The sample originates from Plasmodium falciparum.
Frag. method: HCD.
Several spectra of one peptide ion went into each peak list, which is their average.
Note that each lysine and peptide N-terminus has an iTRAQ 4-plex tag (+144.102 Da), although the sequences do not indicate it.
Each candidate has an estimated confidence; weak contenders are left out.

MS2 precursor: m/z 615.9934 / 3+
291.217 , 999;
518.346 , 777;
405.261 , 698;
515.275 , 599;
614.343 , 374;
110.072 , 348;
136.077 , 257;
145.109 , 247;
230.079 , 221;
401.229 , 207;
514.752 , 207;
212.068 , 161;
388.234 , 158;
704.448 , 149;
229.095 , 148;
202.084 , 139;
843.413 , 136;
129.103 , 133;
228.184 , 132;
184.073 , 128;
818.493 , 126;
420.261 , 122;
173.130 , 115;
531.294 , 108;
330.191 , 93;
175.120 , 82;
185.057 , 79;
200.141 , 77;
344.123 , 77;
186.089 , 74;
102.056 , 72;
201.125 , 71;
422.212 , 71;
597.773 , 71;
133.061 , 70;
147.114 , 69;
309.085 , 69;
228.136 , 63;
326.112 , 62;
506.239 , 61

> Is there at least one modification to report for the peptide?
No reportable modification.

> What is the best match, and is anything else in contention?
1) ANANVNDNANSVLNK | 0.99

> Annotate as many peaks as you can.
intact tag 145.11; internal NS-H2O 184.07; internal NA 186.09; internal LN-CO 200.14; internal NS 202.08; internal LN 228.14; internal ND 230.08; y1 291.22; b2 330.19; internal NDN 344.12; y2-NH3 388.23; b3 401.23; y2 405.26; b4 515.28; y3 518.35; b5 614.34; y5 704.45; y6 818.49; b7 843.41

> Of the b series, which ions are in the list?
b2, b3, b4, b5 and b7.

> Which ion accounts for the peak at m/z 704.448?
m/z 704.448 = y5; the last 5 residues (SVLNK), charge 1+.

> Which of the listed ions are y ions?
y1, y2, y3, y5 and y6.